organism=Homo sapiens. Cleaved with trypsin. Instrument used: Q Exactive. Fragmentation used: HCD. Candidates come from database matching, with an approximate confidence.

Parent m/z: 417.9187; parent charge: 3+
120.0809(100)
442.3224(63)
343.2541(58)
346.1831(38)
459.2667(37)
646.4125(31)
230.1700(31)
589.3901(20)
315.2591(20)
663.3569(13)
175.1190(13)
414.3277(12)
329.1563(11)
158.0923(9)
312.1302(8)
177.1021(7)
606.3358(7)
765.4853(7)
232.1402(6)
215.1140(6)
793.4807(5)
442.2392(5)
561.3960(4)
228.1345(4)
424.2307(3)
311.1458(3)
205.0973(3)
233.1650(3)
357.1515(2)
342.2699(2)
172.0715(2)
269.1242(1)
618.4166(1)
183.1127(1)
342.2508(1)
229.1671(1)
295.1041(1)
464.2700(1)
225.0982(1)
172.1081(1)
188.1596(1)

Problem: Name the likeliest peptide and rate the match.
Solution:
- (+229.16)-LVFGFLNGR: almost certain

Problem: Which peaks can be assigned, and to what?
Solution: immonium F at 120.0809, b2 at 442.3224, b1 at 343.2541, y3 at 346.1831, y4 at 459.2667, b4 at 646.4125, whole tag at 230.1700, b3 at 589.3901, a1 at 315.2591, y6 at 663.3569, y1 at 175.1190, a2 at 414.3277, y3-17 at 329.1563, y1-17 at 158.0923, internal FG-28 at 177.1021, y5 at 606.3358, a5 at 765.4853, y2 at 232.1402, y2-17 at 215.1140, b5 at 793.4807, y4-17 at 442.2392, a3 at 561.3960, internal LN at 228.1345, internal FG at 205.0973, internal NG at 172.0715, a4 at 618.4166